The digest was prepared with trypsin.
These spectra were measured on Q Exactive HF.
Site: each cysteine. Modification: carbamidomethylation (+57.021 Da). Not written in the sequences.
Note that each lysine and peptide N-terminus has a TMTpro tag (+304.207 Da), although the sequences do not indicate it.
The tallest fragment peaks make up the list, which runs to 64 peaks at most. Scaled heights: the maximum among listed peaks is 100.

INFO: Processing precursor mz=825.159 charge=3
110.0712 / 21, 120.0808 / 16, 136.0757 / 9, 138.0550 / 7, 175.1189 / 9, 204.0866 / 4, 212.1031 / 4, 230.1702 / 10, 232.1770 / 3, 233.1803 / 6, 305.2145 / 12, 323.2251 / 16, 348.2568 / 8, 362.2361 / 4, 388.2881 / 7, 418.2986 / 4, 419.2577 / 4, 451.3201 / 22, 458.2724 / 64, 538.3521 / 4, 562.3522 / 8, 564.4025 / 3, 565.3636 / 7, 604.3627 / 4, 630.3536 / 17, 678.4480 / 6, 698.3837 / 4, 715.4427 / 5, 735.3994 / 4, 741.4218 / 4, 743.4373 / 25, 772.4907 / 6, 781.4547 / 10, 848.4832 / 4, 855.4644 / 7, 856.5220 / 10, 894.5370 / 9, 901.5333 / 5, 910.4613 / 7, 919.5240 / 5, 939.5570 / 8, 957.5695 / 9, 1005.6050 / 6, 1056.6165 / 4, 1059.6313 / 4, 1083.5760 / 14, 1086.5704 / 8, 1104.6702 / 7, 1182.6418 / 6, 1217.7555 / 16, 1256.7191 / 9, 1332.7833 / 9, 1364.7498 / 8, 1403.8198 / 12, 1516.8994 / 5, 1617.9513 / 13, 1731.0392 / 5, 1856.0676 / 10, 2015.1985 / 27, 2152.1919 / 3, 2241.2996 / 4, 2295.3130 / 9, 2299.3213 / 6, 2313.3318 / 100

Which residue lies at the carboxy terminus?
Arginine (R)

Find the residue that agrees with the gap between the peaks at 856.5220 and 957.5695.
The match is threonine (T): gap 101.0475, residue mass 101.0477.

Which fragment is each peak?
y1 (175.1189), y4 (458.2724), y6 (1005.6050), y7 (1104.6702), y8 (1217.7555), y9 (1332.7833), y10 (1403.8198), y11 (1516.8994), y12 (1617.9513), y13 (1731.0392), y17++ (1056.6165), b1 (362.2361), b2 (419.2577), b4 (630.3536), b5 (743.4373), b6 (856.5220), b7 (957.5695), b10 (1256.7191), b7-H2O (939.5570), a5 (715.4427), cleaved tag (305.2145)

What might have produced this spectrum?
1) GGPNIITLADIVKDPVSR: 0.99

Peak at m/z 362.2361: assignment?
The peak at m/z 362.2361 is the ion b1, which here means the first residue (G), charge 1+.

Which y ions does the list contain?
y1, y4, y6, y7, y8, y9, y10, y11, y12, y13 and y17.

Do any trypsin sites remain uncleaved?
The number of missed sites is 1: after K13.

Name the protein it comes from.
Casein kinase II subunit alpha (Csnk2a1, P19139), residues 90 to 107 (not unique: other genes encoding it, 1).